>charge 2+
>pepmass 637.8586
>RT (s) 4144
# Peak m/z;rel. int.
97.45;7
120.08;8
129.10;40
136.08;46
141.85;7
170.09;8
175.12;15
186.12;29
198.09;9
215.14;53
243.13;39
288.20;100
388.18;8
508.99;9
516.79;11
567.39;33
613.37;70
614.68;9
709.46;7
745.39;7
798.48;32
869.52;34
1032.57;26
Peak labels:
175.12: y1
288.20: y2
613.37: y5
798.48: y7
869.52: y8
1032.57: y9
516.79: y9(2+)
243.13: b2
388.18: b3-H2O
215.14: a2
186.12: int. GK
136.08: immonium Y
First choice: EIYAGKPIDLR [high, 99%]
PTMs: none
Molecular formula: C58H95N15O17
Theoretical neutral mass: 1273.7030 Da
Intensity explained: 76%
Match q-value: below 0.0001

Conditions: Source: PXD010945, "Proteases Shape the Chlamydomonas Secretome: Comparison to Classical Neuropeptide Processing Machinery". The specimen is from Chlamydomonas reinhardtii. Protein cleavage by trypsin. The measurements were made on Orbitrap Fusion.